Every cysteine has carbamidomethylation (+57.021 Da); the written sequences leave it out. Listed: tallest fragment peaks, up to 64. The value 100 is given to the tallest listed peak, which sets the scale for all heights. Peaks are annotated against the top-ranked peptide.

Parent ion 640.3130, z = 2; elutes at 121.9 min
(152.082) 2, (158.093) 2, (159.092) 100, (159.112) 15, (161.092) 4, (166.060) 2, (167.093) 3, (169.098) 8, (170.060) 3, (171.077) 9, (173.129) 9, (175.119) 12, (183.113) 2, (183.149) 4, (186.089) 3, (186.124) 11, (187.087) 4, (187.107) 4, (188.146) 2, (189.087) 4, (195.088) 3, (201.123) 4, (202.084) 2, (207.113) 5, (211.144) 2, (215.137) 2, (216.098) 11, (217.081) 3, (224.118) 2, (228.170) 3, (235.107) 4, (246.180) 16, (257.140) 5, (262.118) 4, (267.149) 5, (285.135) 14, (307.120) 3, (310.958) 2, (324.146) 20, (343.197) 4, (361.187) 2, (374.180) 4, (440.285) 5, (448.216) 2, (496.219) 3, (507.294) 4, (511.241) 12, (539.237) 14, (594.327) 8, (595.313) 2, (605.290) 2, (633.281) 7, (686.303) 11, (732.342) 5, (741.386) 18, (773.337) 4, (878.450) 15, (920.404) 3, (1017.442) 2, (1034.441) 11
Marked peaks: {"y2 +VK": 246.180, "y4 +FN": 507.294, "y5 +S": 594.327, "y6 +F": 741.386, "y7 +H": 878.450, "b3 +SGA": 216.098, "b5 +WH": 539.237, "b6 +F": 686.303, "b7 +S": 773.337, "b8 +F": 920.404, "b9 +N": 1034.441, "y2-H2O": 228.170, "y3-NH3": 343.197, "a5": 511.241, "internal-FS-CO": 207.113, "internal-FS": 235.107, "internal-HF-CO": 257.140, "internal-FN": 262.118, "internal-HF": 285.135, "internal-WH": 324.146, "internal-FNV": 361.187, "internal-SFNV": 448.216, "internal-FSFN": 496.219, "imm. W": 159.092}
Peptide call: SGAWHFSFNVK - confident, 99%
Precursor error: -2.4 ppm | Explained intensity: 64% | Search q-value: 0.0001 | Observed mass: 1278.611 Da

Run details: Sample species: Mus musculus. Cleavage enzyme: trypsin. MS2 spectra: HCD, acquired on Q Exactive.